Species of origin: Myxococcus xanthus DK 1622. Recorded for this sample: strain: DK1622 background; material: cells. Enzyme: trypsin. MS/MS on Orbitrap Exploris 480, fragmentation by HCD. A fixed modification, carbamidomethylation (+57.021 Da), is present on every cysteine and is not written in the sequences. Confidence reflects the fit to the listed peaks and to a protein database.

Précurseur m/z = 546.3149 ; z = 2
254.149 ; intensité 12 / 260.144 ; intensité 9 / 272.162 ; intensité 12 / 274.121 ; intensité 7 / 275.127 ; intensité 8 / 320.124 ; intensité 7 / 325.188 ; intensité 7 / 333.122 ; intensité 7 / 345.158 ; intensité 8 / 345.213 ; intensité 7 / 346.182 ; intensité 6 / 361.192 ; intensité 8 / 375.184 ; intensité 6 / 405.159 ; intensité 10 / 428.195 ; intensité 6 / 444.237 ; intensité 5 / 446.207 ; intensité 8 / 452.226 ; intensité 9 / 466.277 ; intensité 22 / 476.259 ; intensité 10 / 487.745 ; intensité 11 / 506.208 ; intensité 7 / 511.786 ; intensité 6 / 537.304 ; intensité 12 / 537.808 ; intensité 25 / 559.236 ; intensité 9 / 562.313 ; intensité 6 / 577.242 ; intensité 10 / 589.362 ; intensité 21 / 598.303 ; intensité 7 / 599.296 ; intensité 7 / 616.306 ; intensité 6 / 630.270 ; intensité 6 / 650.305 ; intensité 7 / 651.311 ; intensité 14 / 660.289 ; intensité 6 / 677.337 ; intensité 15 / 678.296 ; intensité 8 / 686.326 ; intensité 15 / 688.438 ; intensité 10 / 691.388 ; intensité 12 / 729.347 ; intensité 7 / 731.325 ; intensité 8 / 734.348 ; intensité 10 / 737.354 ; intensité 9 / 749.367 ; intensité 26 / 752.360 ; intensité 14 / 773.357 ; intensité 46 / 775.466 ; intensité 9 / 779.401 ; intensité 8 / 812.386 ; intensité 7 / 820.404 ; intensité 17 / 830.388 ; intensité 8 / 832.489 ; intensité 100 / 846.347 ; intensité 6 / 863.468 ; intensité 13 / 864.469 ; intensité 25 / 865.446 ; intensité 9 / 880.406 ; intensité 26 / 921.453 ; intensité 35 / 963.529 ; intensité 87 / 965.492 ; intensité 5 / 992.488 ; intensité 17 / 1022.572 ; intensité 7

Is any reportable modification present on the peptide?
No.

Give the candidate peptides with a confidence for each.
KMGSVSLLTR
Estimated confidence: near certain

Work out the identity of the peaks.
* 260.144 = b2
* 537.304 = prec-H2O(2+)
* 537.808 = prec-NH3(2+)
* 589.362 = y5
* 688.438 = y6
* 775.466 = y7
* 832.489 = y8
* 963.529 = y9

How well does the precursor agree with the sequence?
Expected m/z 546.3157; deviation -1.5 ppm.

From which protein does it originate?
RNA polymerase sigma factor RpoD (rpoD, P17531), residues 205 to 214; number of other genes with the same peptide: 1.

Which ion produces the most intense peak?
What appears at m/z 832.489 is y8, namely the last 8 residues (GSVSLLTR), charge 1+.